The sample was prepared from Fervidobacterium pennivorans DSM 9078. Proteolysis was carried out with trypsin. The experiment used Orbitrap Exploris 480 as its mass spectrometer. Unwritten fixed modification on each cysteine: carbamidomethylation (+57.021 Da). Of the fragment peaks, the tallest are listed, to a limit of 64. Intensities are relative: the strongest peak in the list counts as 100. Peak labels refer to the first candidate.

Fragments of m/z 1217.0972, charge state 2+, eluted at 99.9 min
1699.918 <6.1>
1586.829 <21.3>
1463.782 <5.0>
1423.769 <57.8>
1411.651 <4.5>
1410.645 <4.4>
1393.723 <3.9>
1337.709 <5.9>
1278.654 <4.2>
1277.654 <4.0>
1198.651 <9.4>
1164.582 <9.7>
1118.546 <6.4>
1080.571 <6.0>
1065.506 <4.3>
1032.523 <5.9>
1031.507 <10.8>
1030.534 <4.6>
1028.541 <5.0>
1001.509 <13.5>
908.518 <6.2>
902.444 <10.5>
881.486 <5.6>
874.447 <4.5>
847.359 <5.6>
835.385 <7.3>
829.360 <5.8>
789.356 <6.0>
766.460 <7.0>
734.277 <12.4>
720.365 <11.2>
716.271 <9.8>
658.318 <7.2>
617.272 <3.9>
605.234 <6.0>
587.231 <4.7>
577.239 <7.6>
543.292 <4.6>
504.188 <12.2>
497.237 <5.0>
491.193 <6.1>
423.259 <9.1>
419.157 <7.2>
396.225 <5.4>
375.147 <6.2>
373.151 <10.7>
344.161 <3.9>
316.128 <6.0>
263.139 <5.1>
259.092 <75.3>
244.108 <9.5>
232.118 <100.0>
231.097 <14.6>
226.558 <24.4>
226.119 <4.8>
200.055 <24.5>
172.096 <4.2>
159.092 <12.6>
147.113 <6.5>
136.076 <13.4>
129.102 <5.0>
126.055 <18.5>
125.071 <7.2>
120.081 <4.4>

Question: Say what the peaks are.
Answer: 147.113 [y1 +K]; 423.259 [y3 +YL]; 766.460 [y6 +MLV]; 881.486 [y7 +D]; 1028.541 [y8 +F]; 1198.651 [y10 +GL]; 1423.769 [y12 +PQ]; 1586.829 [y13 +Y]; 1699.918 [y14 +I]; 231.097 [b2 +TE]; 419.157 [b4 +MG]; 605.234 [b5 +W]; 734.277 [b6 +E]; 847.359 [b7 +I]; 129.102 [y1-H2O]; 587.231 [b5-H2O]; 716.271 [b6-H2O]; 829.360 [b7-H2O]; 577.239 [a5]; 373.151 [internal-GWE]; 375.147 [internal-MGW]; 396.225 [internal-PQGL]; 504.188 [internal-EMGW]; 543.292 [internal-PQGLF]; 658.318 [internal-PQGLFD]; 120.081 [immonium F]; 136.076 [immonium Y]; 159.092 [immonium W]

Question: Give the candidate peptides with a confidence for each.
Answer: TEMGWEIYPQGLFDMLVYLK
ID confidence: 99%

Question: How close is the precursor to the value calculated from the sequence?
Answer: From the calculated m/z, 1217.0971, an error of +0.1 ppm follows.

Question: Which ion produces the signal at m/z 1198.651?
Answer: m/z: 1198.651 | Ion: y10 | Description: the last 10 residues (GLFDMLVYLK), charge 1+